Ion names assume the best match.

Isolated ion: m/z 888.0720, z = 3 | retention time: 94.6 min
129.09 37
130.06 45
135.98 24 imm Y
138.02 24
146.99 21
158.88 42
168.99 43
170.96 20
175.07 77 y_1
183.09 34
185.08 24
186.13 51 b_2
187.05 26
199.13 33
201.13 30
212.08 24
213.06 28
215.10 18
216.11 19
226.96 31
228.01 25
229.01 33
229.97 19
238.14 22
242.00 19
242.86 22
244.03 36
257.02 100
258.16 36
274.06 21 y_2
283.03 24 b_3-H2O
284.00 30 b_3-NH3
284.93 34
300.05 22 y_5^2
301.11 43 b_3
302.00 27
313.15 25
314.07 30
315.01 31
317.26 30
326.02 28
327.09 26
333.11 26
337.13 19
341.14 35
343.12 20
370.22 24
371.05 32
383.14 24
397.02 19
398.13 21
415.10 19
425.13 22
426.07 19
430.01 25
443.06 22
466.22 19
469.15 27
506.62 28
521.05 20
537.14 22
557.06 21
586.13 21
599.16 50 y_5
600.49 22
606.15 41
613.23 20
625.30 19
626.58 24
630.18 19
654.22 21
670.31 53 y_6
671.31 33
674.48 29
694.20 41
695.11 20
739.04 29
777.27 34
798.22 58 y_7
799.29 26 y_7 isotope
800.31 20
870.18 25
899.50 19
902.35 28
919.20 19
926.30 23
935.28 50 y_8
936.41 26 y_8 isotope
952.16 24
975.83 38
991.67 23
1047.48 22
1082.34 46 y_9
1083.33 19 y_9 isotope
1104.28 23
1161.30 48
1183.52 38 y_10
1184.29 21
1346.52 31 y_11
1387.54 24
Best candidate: ANDSDQGAN[+0.9840]AEIEYTFHQAPEVVR
Confidence: about even, 50%
Could also be: ANDSDQGANAEIEYTFHQ[+0.9840]APEVVR - less likely, 25%; ANDSDQ[+0.9840]GANAEIEYTFHQAPEVVR - less likely, 15%; other - less likely, 10%

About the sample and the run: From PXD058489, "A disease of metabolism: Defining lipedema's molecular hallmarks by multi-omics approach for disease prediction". Source species: Homo sapiens. Conditions of this sample: run type: fraction series; material: subcutaneous adipose tissue; fraction: gel slice 1. Proteolysis: trypsin. Measured on Orbitrap Fusion Lumos. Low-resolution MS/MS; allow 0.5 m/z on fragment masses.